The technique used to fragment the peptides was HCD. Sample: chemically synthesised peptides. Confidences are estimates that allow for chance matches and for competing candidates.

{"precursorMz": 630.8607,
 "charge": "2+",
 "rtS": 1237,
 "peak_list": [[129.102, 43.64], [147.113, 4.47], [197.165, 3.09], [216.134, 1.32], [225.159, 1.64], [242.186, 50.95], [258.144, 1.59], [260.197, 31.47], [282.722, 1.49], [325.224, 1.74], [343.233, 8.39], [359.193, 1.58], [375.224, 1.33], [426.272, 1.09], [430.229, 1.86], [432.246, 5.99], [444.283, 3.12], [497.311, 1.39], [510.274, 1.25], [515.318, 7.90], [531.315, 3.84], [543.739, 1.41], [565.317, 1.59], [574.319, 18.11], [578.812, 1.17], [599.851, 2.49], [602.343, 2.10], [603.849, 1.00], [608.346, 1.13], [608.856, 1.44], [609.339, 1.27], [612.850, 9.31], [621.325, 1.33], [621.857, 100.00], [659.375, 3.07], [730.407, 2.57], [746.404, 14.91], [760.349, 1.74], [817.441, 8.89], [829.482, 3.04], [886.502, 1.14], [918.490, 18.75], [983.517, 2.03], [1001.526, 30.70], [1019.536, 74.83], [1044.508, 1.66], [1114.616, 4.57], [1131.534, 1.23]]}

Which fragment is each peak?
| m/z | ion |
|---|---|
| 147.11 | y1 |
| 260.20 | y2 |
| 375.22 | y3 |
| 432.25 | y4 |
| 531.32 | y5 |
| 659.38 | y6 |
| 746.40 | y7 |
| 817.44 | y8 |
| 918.49 | y9 |
| 1019.54 | y10 |
| 510.27 | y10^2 |
| 574.32 | y11^2 |
| 242.19 | b2 |
| 343.23 | b3 |
| 444.28 | b4 |
| 515.32 | b5 |
| 730.41 | b7 |
| 829.48 | b8 |
| 886.50 | b9 |
| 1001.53 | b10 |
| 1114.62 | b11 |
| 129.10 | y1-H2O |
| 565.32 | y11-H2O^2 |
| 225.16 | b2-NH3 |
| 325.22 | b3-H2O |
| 426.27 | b4-H2O |
| 497.31 | b5-H2O |
| 983.52 | b10-H2O |
| 621.86 | precursor-H2O^2 |

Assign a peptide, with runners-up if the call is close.
LKTTASQVGDLK - 99%

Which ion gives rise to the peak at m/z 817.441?
m/z: 817.441 | Ion: y8 | Description: the last 8 residues (ASQVGDLK), charge 1+

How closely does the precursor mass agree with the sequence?
The error is -1.3 ppm relative to the theoretical m/z of 630.8615.

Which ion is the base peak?
The peak at m/z 621.857 is the ion precursor-H2O^2, which here means the whole peptide after loss of water.

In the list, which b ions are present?
b2, b3, b4, b5, b7, b8, b9, b10 and b11.